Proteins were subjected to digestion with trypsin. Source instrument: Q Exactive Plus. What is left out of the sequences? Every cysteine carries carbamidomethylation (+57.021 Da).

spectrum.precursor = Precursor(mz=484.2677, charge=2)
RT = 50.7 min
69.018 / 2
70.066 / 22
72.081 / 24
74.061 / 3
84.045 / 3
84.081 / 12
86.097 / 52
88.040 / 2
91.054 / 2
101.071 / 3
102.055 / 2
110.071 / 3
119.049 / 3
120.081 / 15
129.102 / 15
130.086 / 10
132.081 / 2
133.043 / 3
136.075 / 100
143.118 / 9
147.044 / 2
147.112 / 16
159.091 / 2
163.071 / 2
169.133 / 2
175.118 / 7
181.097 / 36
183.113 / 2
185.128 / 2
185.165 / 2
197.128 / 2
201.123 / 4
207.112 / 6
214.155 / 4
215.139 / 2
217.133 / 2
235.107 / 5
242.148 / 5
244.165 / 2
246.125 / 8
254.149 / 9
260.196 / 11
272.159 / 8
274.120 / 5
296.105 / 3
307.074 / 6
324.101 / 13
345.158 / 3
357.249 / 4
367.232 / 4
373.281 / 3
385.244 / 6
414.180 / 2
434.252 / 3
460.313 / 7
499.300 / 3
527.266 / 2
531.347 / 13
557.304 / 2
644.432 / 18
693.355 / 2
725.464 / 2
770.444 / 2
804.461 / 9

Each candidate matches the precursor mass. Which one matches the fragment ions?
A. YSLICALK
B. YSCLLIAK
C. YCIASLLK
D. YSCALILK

Answer: C
For the b and y ions, the match counts are 3 for A, 2 for B, 8 for C and 4 for D.

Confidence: 0.99
Peak annotations: 136.075 is immonium Y, 86.097 is immonium L/I, 644.432 is y6, 147.112 is y1, 129.102 is y1-H2O, 531.347 is y5, 324.101 is b2, 84.081 is immonium K-NH3, 260.196 is y2, 130.086 is y1-NH3, 804.461 is y7, 254.149 is int IAS-H2O, 272.159 is int IAS, 246.125 is int CI-CO, 460.313 is y4, 385.244 is int IASL, 274.120 is int CI, 201.123 is int SL, 296.105 is a2, 133.043 is immonium C(cam), 373.281 is y3, 345.158 is int CIA, 183.113 is int SL-H2O, 185.128 is int IA